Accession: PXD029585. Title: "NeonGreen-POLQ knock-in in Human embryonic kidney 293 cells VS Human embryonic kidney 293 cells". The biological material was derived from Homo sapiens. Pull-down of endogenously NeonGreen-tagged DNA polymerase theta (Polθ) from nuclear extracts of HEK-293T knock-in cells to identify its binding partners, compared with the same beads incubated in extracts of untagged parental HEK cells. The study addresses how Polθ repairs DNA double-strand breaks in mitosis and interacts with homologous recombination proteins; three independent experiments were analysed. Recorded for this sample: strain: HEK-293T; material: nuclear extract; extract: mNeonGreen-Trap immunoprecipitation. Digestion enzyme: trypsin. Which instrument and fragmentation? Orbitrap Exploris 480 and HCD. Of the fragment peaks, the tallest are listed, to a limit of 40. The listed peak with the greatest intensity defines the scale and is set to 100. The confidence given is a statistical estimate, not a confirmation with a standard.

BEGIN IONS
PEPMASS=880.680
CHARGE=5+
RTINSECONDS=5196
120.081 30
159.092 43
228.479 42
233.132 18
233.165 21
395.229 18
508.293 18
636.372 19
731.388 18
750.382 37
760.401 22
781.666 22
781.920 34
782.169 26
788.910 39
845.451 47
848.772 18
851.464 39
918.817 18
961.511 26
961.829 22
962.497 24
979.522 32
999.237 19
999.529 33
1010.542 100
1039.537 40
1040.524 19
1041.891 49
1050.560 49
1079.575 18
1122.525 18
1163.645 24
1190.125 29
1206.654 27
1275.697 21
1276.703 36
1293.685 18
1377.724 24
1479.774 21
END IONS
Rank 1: SGLIHVGDELREVNGIPVEDKRPEEIIQILAQSQGAITFK - high, 90%
Calculated mass: 4398.3547 Da
Explained intensity: 41%
Bond coverage: 12 of 39
Source protein: MAGUK p55 subfamily member 7 (MPP7, Q5T2T1)
Location: 176-215
Species: Homo sapiens
Neutral mass: 4398.364 Da
Order not fixed by the main ion series: S1-H5, V6-N14, P17-I26, I27-Q28, S33-Q34, G35-I37, T38-K40
Peak identities:
- 395.229: y3
- 636.372: y6
- 851.464: y8
- 979.522: y9
- 1050.560: y10
- 1163.645: y11
- 508.293: b5
- 760.401: b14 2+
- 788.910: b15 2+
- 845.451: b16 2+
- 961.511: b26 3+
- 1041.891: b28 3+
- 1079.575: b29 3+
- 962.497: y9-NH3
- 999.529: b19-NH3 2+
- 120.081: Imm-F